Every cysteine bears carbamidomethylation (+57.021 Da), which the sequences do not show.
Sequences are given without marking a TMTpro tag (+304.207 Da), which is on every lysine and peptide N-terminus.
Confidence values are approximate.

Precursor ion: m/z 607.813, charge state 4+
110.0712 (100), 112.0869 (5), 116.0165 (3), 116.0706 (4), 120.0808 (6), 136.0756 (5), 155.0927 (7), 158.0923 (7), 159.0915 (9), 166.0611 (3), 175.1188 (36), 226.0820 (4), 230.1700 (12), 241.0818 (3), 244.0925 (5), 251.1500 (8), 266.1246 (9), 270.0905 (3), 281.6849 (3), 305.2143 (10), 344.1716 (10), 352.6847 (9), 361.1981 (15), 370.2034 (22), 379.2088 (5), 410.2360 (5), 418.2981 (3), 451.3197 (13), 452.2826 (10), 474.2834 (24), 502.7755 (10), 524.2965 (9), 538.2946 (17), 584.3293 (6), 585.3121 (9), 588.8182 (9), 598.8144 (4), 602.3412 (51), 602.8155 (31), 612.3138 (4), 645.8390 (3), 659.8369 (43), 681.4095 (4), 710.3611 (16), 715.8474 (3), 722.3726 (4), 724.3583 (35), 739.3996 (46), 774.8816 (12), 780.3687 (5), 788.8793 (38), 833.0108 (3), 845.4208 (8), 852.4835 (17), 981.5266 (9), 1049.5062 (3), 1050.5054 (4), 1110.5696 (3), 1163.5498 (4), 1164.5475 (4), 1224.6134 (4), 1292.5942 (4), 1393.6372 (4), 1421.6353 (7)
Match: TRQEQGAENEELHQLWR
Est. probability: 99%
Molecular formula: C97[13C]7H163N31[15N]2O34 | Matched intensity: 78% | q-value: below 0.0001 | Precursor neutral mass: 2427.223 Da | Order taken from the database: T1-R2, Q3-E4, Q5-G6
Peak annotations:
  110.07 Imm-H
  112.09 Imm-R-NH3
  158.09 y1-NH3+
  159.09 Imm-W
  175.12 y1+
  226.08 internal EN-H2O
  244.09 internal EN
  251.15 internal LH
  266.12 internal HQ
  281.68 b2++
  305.21 whole tag
  344.17 y2-NH3+
  361.20 y2+
  370.20 y5++
  379.21 internal LHQ
  410.24 b4++
  474.28 y3+
  502.78 b6++
  538.29 b7++
  584.33 y4-H2O+
  585.31 y4-NH3+
  602.34 y4+
  602.82 b8++
  659.84 b9++
  715.85 b10-NH3++
  722.37 y5-NH3+
  724.36 b10++
  739.40 y5+
  780.37 b11-NH3++
  788.88 b11++
  845.42 b12++
  852.48 y6+
  981.53 y7+
  1110.57 y8+
  1224.61 y9+

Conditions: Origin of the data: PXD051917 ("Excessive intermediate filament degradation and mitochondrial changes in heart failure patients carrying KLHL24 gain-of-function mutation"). The biological source of the sample is Homo sapiens. Proteins were proteolysed with trypsin. Setup: Orbitrap Exploris 480, HCD.